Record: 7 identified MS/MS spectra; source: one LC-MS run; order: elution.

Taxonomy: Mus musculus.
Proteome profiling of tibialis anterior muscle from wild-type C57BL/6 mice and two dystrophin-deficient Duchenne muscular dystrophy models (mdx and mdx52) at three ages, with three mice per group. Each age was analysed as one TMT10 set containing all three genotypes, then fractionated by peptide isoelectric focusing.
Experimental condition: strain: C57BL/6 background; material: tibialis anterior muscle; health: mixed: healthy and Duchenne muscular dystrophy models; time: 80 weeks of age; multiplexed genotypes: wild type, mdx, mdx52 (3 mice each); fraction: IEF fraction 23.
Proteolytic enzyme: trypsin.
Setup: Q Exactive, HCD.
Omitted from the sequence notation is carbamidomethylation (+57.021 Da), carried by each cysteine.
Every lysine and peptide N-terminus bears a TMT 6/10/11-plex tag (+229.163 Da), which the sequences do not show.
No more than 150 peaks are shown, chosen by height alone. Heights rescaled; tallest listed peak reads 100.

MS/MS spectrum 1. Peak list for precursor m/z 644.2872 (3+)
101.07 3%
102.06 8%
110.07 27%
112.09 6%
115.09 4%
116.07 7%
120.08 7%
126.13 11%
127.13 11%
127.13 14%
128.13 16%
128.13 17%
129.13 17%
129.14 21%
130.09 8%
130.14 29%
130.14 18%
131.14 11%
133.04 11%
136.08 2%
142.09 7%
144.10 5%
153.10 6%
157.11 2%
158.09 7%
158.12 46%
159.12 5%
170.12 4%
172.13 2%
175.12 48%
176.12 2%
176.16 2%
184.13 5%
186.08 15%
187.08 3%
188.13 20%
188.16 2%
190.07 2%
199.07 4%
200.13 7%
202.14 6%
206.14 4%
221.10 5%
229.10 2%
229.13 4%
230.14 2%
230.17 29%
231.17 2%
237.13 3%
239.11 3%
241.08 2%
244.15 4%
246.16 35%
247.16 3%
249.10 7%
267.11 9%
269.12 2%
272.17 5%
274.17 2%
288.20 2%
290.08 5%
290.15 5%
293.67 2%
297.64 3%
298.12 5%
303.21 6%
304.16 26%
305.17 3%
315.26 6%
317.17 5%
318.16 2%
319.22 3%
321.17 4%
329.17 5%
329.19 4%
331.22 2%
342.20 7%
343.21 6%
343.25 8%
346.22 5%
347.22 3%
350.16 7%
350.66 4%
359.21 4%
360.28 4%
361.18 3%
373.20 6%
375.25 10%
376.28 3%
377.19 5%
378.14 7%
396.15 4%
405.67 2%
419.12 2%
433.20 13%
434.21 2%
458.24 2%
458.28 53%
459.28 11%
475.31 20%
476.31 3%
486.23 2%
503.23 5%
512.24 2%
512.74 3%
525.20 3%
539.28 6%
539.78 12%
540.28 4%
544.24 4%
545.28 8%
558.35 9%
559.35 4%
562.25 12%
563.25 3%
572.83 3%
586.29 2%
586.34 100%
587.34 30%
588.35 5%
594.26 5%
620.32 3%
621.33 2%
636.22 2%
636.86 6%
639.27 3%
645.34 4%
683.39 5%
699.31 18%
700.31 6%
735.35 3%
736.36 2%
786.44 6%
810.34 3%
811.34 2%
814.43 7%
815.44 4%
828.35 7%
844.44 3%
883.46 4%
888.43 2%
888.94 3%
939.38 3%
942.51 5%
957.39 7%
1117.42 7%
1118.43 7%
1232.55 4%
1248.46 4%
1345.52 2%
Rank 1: LDQPMCEEHEEER
Chance of being right: 99%
Labelled peaks: 586.34 -> b3, 458.28 -> b2, 175.12 -> y1, 587.34 -> b3 iso1, 130.14 -> reporter, 230.17 -> intact tag, 110.07 -> H immonium, 304.16 -> y2, 129.14 -> reporter, 699.31 -> y5, 130.14 -> reporter, 128.13 -> reporter, 129.13 -> reporter, 128.13 -> reporter, 127.13 -> reporter, 433.20 -> y3, 562.25 -> y4, 127.13 -> reporter, 126.13 -> reporter, 459.28 -> b2 iso1, 131.14 -> reporter, 133.04 -> C(cam) immonium, 558.35 -> a3, 267.11 -> int EH, 343.25 -> b1, 102.06 -> E immonium, 378.14 -> int EEH-H2O, 158.09 -> y1-NH3, 828.35 -> y6, 1118.43 -> y8 iso1, 1117.42 -> y8, 814.43 -> b5, 957.39 -> y7, 249.10 -> int EH-H2O, 350.16 -> y5++, 112.09 -> R-NH3 immonium, 700.31 -> y5 iso1, 786.44 -> a5, 315.26 -> a1, 683.39 -> b4, 588.35 -> b3 iso2, 290.08 -> int CE, 815.44 -> b5 iso1, 559.35 -> a3 iso1, 396.15 -> int EEH, 350.66 -> y5++ iso1, 1248.46 -> y9, 1232.55 -> b8, 544.24 -> y4-H2O, 239.11 -> int EH-CO, 305.17 -> y2 iso1, 525.20 -> int EEHE, 810.34 -> y6-H2O, 101.07 -> Q immonium, 563.25 -> y4 iso1, 939.38 -> y7-H2O, 229.10 -> int PM, 176.12 -> y1 iso1, 157.11 -> y1-H2O, 231.17 -> intact tag iso1, 434.21 -> y3 iso1, 405.67 -> y6-H2O++, 811.34 -> y6-H2O iso1, 419.12 -> int CEE, 1345.52 -> y10

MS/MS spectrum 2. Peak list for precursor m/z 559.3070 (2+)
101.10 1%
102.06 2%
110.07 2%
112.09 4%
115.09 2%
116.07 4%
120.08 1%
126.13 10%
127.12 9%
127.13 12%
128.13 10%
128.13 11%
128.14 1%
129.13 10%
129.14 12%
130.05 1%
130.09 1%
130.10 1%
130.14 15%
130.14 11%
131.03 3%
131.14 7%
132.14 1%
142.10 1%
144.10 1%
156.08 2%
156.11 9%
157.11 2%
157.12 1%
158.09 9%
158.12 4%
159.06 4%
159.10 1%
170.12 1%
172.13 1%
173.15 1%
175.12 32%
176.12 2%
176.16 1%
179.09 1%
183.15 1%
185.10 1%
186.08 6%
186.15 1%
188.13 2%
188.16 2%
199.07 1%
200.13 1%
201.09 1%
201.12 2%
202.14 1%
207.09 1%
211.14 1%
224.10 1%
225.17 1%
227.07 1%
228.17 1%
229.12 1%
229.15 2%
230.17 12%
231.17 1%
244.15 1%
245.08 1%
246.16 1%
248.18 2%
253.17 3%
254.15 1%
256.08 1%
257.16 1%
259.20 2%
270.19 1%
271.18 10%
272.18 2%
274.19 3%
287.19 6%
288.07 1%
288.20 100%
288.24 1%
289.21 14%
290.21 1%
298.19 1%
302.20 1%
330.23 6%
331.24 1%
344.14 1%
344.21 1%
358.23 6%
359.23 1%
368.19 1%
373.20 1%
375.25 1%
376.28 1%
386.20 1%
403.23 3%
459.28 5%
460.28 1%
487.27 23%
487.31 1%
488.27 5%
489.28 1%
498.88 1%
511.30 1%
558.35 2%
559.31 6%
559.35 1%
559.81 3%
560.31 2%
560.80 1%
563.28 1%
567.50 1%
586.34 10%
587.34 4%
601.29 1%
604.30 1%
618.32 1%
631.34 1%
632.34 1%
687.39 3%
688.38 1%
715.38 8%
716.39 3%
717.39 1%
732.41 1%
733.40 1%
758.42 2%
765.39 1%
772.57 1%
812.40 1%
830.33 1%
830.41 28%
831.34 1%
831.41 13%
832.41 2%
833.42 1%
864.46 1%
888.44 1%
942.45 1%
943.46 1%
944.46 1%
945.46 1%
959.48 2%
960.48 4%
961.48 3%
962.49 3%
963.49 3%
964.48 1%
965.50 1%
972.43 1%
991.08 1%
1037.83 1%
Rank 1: GAEVEDLR
Chance of being right: 99%
Labelled peaks: 288.20 -> y2, 175.12 -> y1, 830.41 -> b6, 487.27 -> b3, 130.14 -> reporter, 289.21 -> y2 iso1, 831.41 -> b6 iso1, 127.13 -> reporter, 129.14 -> reporter, 230.17 -> intact tag, 128.13 -> reporter, 130.14 -> reporter, 128.13 -> reporter, 271.18 -> y2-NH3, 129.13 -> reporter, 126.13 -> reporter, 586.34 -> b4, 158.09 -> y1-NH3, 127.12 -> reporter, 715.38 -> b5, 131.14 -> reporter, 358.23 -> b2, 559.31 -> p++, 287.19 -> b1, 330.23 -> a2, 488.27 -> b3 iso1, 459.28 -> a3, 112.09 -> R-NH3 immonium, 587.34 -> b4 iso1, 559.81 -> p++ iso1, 716.39 -> b5 iso1, 687.39 -> a5, 403.23 -> y3, 558.35 -> a4, 176.12 -> y1 iso1, 560.31 -> p++ iso2, 832.41 -> b6 iso2, 201.12 -> int EV-CO, 102.06 -> E immonium, 259.20 -> a1, 157.11 -> y1-H2O, 272.18 -> y2-NH3 iso1, 270.19 -> y2-H2O, 245.08 -> int ED, 631.34 -> y5, 229.12 -> int EV, 812.40 -> b6-H2O, 231.17 -> intact tag iso1, 344.14 -> int VED, 688.38 -> a5 iso1, 559.35 -> a4 iso1, 489.28 -> b3 iso2, 386.20 -> y3-NH3, 460.28 -> a3 iso1, 717.39 -> b5 iso2, 201.09 -> int AE, 290.21 -> y2 iso2, 159.10 -> y1-NH3 iso1, 227.07 -> int ED-H2O, 359.23 -> b2 iso1, 331.24 -> a2 iso1, 128.14 -> reporter, 833.42 -> b6 iso3, 132.14 -> reporter iso1, 632.34 -> y5 iso1

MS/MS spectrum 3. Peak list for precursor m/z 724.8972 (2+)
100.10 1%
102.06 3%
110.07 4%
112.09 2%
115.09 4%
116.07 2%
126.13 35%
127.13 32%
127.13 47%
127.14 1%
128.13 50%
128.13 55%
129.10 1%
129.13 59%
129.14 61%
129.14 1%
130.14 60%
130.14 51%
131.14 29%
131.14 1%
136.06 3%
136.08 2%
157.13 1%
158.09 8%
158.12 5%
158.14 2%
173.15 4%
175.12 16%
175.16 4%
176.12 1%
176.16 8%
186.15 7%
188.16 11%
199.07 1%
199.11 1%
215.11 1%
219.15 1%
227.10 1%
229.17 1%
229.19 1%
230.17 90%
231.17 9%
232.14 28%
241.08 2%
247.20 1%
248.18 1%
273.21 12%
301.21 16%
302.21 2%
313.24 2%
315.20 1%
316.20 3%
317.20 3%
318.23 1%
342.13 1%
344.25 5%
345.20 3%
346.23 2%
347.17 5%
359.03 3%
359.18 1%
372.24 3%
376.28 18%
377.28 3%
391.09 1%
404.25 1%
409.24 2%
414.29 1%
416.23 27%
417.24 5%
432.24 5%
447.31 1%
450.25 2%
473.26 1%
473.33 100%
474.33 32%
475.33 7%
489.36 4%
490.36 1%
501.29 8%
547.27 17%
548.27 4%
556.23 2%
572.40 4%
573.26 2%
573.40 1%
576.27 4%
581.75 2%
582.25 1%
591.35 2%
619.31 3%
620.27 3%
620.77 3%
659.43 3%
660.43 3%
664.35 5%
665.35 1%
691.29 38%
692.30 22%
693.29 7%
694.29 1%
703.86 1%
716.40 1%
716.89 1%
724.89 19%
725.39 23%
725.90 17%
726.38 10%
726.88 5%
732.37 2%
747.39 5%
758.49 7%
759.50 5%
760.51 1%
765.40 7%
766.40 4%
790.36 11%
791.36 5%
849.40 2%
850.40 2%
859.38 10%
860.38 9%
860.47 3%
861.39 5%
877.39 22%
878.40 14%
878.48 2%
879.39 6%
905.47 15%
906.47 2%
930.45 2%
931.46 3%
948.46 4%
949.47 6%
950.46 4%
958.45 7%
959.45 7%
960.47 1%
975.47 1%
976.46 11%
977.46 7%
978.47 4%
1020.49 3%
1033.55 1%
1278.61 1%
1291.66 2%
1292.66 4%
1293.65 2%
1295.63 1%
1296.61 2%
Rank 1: ADCDVSVPK
Chance of being right: 99%
Labelled peaks: 473.33 -> y2, 230.17 -> intact tag, 129.14 -> reporter, 130.14 -> reporter, 129.13 -> reporter, 128.13 -> reporter, 130.14 -> reporter, 128.13 -> reporter, 127.13 -> reporter, 691.29 -> b4, 126.13 -> reporter, 474.33 -> y2 iso1, 127.13 -> reporter, 131.14 -> reporter, 416.23 -> b2, 725.39 -> p++ iso1, 877.39 -> b6, 692.30 -> b4 iso1, 724.89 -> p++, 376.28 -> y1, 725.90 -> p++ iso2, 301.21 -> b1, 878.40 -> b6 iso1, 273.21 -> a1, 976.46 -> b7, 790.36 -> b5, 859.38 -> b6-H2O, 231.17 -> intact tag iso1, 860.38 -> b6-H2O iso1, 977.46 -> b7 iso1, 958.45 -> b7-H2O, 758.49 -> y5, 475.33 -> y2 iso2, 959.45 -> b7-H2O iso1, 759.50 -> y5 iso1, 417.24 -> b2 iso1, 791.36 -> b5 iso1, 861.39 -> b6-H2O iso2, 948.46 -> a7, 572.40 -> y3, 978.47 -> b7 iso2, 576.27 -> b3, 377.28 -> y1 iso1, 659.43 -> y4, 302.21 -> b1 iso1, 849.40 -> a6, 850.40 -> a6 iso1, 131.14 -> reporter, 127.14 -> reporter, 129.14 -> reporter, 573.40 -> y3 iso1, 760.51 -> y5 iso2, 391.09 -> int DCD, 1033.55 -> y7

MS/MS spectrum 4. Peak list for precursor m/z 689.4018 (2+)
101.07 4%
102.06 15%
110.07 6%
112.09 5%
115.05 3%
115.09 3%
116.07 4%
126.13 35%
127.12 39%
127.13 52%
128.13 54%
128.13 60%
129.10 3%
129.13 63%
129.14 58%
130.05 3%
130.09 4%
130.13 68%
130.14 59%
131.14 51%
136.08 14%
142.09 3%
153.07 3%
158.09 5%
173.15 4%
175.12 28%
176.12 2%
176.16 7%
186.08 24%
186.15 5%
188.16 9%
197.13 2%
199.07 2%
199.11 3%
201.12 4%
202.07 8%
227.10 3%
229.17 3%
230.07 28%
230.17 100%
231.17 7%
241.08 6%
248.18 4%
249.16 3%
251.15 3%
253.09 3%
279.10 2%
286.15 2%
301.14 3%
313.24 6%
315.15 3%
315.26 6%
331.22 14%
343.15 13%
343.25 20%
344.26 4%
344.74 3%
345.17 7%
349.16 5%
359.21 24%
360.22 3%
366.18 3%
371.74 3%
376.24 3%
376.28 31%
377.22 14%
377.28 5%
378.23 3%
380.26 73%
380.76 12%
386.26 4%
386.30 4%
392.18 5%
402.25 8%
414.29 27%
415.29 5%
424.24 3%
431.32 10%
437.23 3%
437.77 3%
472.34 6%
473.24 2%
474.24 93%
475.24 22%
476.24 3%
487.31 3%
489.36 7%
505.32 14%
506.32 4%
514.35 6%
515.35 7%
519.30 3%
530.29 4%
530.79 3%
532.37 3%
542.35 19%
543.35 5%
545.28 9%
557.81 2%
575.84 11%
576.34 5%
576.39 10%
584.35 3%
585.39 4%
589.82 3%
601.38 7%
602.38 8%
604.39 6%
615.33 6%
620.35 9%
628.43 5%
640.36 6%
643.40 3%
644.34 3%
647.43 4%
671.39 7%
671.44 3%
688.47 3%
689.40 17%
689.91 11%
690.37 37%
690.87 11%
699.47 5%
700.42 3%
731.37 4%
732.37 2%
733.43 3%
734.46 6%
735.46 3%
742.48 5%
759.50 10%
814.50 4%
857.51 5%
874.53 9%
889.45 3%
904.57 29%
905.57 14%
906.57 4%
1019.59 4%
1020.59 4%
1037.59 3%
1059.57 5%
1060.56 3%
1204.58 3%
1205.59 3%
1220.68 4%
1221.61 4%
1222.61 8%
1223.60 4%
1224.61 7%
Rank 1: EDAVSASLK
Chance of being right: 99%
Labelled peaks: 230.17 -> intact tag, 474.24 -> b2, 130.13 -> reporter, 129.13 -> reporter, 128.13 -> reporter, 130.14 -> reporter, 129.14 -> reporter, 128.13 -> reporter, 127.13 -> reporter, 131.14 -> reporter, 127.12 -> reporter, 126.13 -> reporter, 376.28 -> y1, 904.57 -> y7, 359.21 -> b1, 475.24 -> b2 iso1, 689.40 -> p++, 102.06 -> E immonium, 331.22 -> a1, 905.57 -> y7 iso1, 689.91 -> p++ iso1, 576.39 -> y3, 545.28 -> b3, 489.36 -> y2, 231.17 -> intact tag iso1, 734.46 -> y5, 377.28 -> y1 iso1, 1019.59 -> y8, 906.57 -> y7 iso2, 647.43 -> y4, 1020.59 -> y8 iso1, 731.37 -> b5, 476.24 -> b2 iso2, 735.46 -> y5 iso1, 644.34 -> b4, 360.22 -> b1 iso1, 889.45 -> b7

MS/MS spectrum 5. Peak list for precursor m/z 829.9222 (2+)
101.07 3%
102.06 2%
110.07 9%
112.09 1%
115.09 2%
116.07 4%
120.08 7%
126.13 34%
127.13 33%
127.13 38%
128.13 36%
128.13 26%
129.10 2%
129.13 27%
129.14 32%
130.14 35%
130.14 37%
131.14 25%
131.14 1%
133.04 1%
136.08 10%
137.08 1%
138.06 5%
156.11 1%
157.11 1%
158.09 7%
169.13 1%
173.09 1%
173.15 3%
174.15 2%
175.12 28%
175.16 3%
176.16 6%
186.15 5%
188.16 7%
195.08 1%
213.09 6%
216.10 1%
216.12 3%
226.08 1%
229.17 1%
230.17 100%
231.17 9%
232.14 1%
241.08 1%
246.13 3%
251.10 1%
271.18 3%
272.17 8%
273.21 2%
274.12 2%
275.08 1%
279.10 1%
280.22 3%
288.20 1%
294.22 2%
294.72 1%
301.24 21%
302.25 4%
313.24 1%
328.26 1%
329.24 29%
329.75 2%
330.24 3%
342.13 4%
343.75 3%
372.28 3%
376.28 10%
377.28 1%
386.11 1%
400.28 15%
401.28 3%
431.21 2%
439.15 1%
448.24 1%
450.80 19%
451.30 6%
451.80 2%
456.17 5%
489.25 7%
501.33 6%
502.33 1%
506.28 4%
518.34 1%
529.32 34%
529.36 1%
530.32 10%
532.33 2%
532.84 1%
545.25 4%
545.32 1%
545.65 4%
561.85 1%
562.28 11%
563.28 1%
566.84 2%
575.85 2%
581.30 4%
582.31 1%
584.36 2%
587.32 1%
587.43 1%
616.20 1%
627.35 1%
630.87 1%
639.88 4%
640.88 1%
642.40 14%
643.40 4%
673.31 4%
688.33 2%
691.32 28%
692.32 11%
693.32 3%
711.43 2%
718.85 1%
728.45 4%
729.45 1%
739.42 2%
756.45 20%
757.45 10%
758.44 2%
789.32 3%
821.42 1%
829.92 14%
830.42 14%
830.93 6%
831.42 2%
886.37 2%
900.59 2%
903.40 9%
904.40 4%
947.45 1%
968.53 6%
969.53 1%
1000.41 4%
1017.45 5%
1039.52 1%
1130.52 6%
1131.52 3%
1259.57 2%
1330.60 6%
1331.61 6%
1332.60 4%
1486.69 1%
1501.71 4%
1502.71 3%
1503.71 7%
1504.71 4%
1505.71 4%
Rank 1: VAELNPDENCIR
Chance of being right: 99%
Labelled peaks: 230.17 -> intact tag, 127.13 -> reporter, 130.14 -> reporter, 128.13 -> reporter, 130.14 -> reporter, 126.13 -> reporter, 529.32 -> b3, 127.13 -> reporter, 129.14 -> reporter, 329.24 -> b1, 175.12 -> y1, 691.32 -> y5, 129.13 -> reporter, 128.13 -> reporter, 131.14 -> reporter, 301.24 -> a1, 756.45 -> b5, 400.28 -> b2, 642.40 -> b4, 830.42 -> p++ iso1, 829.92 -> p++, 692.32 -> y5 iso1, 562.28 -> y4, 530.32 -> b3 iso1, 757.45 -> b5 iso1, 231.17 -> intact tag iso1, 903.40 -> y7, 158.09 -> y1-NH3, 968.53 -> b7, 830.93 -> p++ iso2, 501.33 -> a3, 1330.60 -> y11, 1331.61 -> y11 iso1, 1130.52 -> y9, 213.09 -> int PD, 1017.45 -> y8, 456.17 -> int NPDE, 643.40 -> b4 iso1, 342.13 -> int PDE, 1332.60 -> y11 iso2, 673.31 -> y5-H2O, 302.25 -> a1 iso1, 904.40 -> y7 iso1, 545.25 -> y4-NH3, 728.45 -> a5, 1000.41 -> y8-NH3, 1131.52 -> y9 iso1, 693.32 -> y5 iso2, 330.24 -> b1 iso1, 271.18 -> y2-NH3, 246.13 -> int CI-CO, 372.28 -> a2, 401.28 -> b2 iso1, 789.32 -> y6-NH3, 1259.57 -> y10, 274.12 -> int CI, 886.37 -> y7-NH3, 739.42 -> b5-NH3, 102.06 -> E immonium, 431.21 -> y3-NH3, 112.09 -> R-NH3 immonium, 157.11 -> y1-H2O, 133.04 -> C(cam) immonium, 275.08 -> int NC, 563.28 -> y4 iso1, 821.42 -> p-NH3++, 502.33 -> a3 iso1, 729.45 -> a5 iso1, 288.20 -> y2, 448.24 -> y3, 969.53 -> b7 iso1, 131.14 -> reporter, 616.20 -> int PDENC

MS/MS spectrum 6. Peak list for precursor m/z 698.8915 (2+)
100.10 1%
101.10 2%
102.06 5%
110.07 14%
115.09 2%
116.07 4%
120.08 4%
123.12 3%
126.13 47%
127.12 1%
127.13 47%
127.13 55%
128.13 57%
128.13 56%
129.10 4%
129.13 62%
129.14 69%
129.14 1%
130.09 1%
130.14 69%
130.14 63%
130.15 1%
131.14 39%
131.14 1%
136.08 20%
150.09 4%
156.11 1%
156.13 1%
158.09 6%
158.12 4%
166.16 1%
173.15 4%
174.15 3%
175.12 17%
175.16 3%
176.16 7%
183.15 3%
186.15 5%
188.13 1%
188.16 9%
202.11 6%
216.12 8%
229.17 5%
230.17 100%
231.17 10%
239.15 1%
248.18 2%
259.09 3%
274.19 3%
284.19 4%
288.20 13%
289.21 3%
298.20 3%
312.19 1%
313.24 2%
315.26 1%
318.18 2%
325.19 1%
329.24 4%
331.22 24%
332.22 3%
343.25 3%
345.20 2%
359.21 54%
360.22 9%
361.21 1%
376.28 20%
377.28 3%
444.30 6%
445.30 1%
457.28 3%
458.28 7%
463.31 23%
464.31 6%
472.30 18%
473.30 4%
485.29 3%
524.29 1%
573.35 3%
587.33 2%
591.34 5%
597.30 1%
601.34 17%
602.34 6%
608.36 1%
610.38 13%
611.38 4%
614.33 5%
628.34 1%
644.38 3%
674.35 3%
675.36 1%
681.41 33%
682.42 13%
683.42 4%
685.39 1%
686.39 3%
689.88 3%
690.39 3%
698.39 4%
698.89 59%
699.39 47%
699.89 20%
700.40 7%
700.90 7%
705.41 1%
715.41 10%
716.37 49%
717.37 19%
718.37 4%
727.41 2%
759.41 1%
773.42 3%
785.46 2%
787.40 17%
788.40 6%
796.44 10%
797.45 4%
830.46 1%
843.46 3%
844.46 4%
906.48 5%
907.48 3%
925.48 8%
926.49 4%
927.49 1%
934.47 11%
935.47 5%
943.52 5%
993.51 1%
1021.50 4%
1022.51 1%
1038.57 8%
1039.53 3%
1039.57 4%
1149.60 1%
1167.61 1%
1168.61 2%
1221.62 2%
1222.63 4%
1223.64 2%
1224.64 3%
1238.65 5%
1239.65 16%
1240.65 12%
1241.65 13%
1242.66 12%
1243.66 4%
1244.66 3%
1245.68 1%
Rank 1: ELEDAFSK
Chance of being right: 99%
Labelled peaks: 230.17 -> intact tag, 129.14 -> reporter, 130.14 -> reporter, 130.14 -> reporter, 129.13 -> reporter, 698.89 -> p++, 128.13 -> reporter, 128.13 -> reporter, 127.13 -> reporter, 359.21 -> b1, 716.37 -> b4, 127.13 -> reporter, 699.39 -> p++ iso1, 126.13 -> reporter, 131.14 -> reporter, 681.41 -> y4, 331.22 -> a1, 463.31 -> y2, 376.28 -> y1, 699.89 -> p++ iso2, 717.37 -> b4 iso1, 472.30 -> b2, 787.40 -> b5, 601.34 -> b3, 682.42 -> y4 iso1, 610.38 -> y3, 934.47 -> b6, 796.44 -> y5, 231.17 -> intact tag iso1, 360.22 -> b1 iso1, 925.48 -> y6, 1038.57 -> y7, 700.40 -> p++ iso3, 464.31 -> y2 iso1, 788.40 -> b5 iso1, 444.30 -> a2, 602.34 -> b3 iso1, 935.47 -> b6 iso1, 102.06 -> E immonium, 906.48 -> a6, 120.08 -> F immonium, 611.38 -> y3 iso1, 926.49 -> y6 iso1, 797.45 -> y5 iso1, 683.42 -> y4 iso2, 718.37 -> b4 iso2, 473.30 -> b2 iso1, 1039.57 -> y7 iso1, 1021.50 -> b7, 573.35 -> a3, 689.88 -> p-H2O++, 907.48 -> a6 iso1, 332.22 -> a1 iso1, 377.28 -> y1 iso1, 690.39 -> p-H2O++ iso1, 927.49 -> y6 iso2, 445.30 -> y2-H2O, 129.14 -> reporter, 1022.51 -> b7 iso1, 131.14 -> reporter, 127.12 -> reporter, 130.15 -> reporter, 993.51 -> a7, 759.41 -> a5

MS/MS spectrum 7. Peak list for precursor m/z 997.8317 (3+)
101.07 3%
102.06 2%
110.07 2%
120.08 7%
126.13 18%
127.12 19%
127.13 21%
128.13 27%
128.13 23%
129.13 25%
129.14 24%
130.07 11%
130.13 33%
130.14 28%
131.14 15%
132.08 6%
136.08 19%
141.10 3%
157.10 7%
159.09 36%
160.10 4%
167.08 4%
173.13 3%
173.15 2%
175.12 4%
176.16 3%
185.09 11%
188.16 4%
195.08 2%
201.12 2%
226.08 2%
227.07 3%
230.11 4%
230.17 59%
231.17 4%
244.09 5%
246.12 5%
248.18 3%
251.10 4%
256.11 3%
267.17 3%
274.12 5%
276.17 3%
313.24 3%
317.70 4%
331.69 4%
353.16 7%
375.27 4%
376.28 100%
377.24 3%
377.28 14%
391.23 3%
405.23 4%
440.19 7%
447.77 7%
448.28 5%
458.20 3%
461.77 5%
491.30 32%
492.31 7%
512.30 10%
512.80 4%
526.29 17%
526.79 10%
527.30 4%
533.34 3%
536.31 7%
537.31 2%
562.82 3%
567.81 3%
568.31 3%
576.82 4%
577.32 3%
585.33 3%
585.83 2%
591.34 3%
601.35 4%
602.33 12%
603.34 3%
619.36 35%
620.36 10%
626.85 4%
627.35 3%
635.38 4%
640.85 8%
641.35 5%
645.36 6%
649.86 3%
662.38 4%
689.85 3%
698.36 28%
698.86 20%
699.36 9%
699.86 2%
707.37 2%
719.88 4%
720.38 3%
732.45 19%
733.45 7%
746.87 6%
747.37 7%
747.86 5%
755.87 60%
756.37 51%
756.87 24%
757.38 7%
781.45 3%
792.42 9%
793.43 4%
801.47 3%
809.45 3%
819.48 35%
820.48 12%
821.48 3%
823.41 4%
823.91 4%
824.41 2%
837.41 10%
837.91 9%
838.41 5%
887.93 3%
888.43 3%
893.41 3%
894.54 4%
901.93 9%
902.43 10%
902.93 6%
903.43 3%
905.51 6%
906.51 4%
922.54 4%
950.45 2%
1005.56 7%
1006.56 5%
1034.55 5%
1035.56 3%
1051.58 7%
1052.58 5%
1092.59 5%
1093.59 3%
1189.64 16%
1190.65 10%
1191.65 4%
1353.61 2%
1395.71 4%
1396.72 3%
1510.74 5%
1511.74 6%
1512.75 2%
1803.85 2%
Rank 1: FREFLETQDDYEPSWSLQDK
Chance of being right: 99%
Labelled peaks: 376.28 -> y1, 755.87 -> b10++, 230.17 -> intact tag, 756.37 -> b10++ iso1, 159.09 -> W immonium, 819.48 -> y5, 619.36 -> y3, 130.13 -> reporter, 491.30 -> y2, 698.36 -> b9++, 130.14 -> reporter, 128.13 -> reporter, 129.13 -> reporter, 129.14 -> reporter, 756.87 -> b10++ iso2, 128.13 -> reporter, 127.13 -> reporter, 698.86 -> b9++ iso1, 127.12 -> reporter, 732.45 -> y4, 136.08 -> Y immonium, 126.13 -> reporter, 526.29 -> b6++, 1189.64 -> y8, 131.14 -> reporter, 377.28 -> y1 iso1, 820.48 -> y5 iso1, 602.33 -> y3-NH3, 185.09 -> int PS, 620.36 -> y3 iso1, 902.43 -> b12++ iso1, 1190.65 -> y8 iso1, 526.79 -> b6++ iso1, 837.41 -> b11++, 901.93 -> b12++, 699.36 -> b9++ iso2, 837.91 -> b11++ iso1, 792.42 -> b4-NH3, 640.85 -> b8++, 757.38 -> b10++ iso3, 733.45 -> y4 iso1, 1005.56 -> y6, 120.08 -> F immonium, 1051.58 -> b6, 157.10 -> int PS-CO, 747.37 -> b10-NH3++, 492.31 -> y2 iso1, 645.36 -> b3-NH3, 902.93 -> b12++ iso2, 746.87 -> b10-H2O++, 1511.74 -> b10 iso1, 905.51 -> b5-NH3, 1510.74 -> b10, 244.09 -> int QD, 838.41 -> b11++ iso2, 1034.55 -> b6-NH3, 1092.59 -> y7, 747.86 -> b10-NH3++ iso1, 1052.58 -> b6 iso1, 274.12 -> int SW, 461.77 -> b5++, 246.12 -> int SW-CO, 641.35 -> b8++ iso1, 1006.56 -> y6 iso1, 230.11 -> int TQ, 662.38 -> b3, 231.17 -> intact tag iso1, 160.10 -> W immonium iso1, 331.69 -> b3++, 922.54 -> b5, 405.23 -> b4++, 1191.65 -> y8 iso2, 576.82 -> b7++, 894.54 -> a5, 1395.71 -> b9, 167.08 -> int PS-H2O, 793.43 -> b4-NH3 iso1, 906.51 -> b5-NH3 iso1, 601.35 -> y3-H2O, 527.30 -> b6++ iso2, 567.81 -> b7-H2O++, 1035.56 -> b6-NH3 iso1, 1093.59 -> y7 iso1, 267.17 -> b2++, 568.31 -> b7-H2O++ iso1, 577.32 -> b7++ iso1, 689.85 -> b9-NH3++, 173.13 -> int SL-CO, 603.34 -> y3-NH3 iso1, 893.41 -> b12-NH3++, 377.24 -> b1, 801.47 -> y5-H2O, 256.11 -> int SW-H2O, 458.20 -> int PSWS, 533.34 -> b2, 809.45 -> b4, 903.43 -> b12++ iso3, 821.48 -> y5 iso2, 101.07 -> Q immonium, 1396.72 -> b9 iso1, 781.45 -> a4, 102.06 -> E immonium, 1512.75 -> b10 iso2, 699.86 -> b9++ iso3, 201.12 -> int SL, 950.45 -> b13++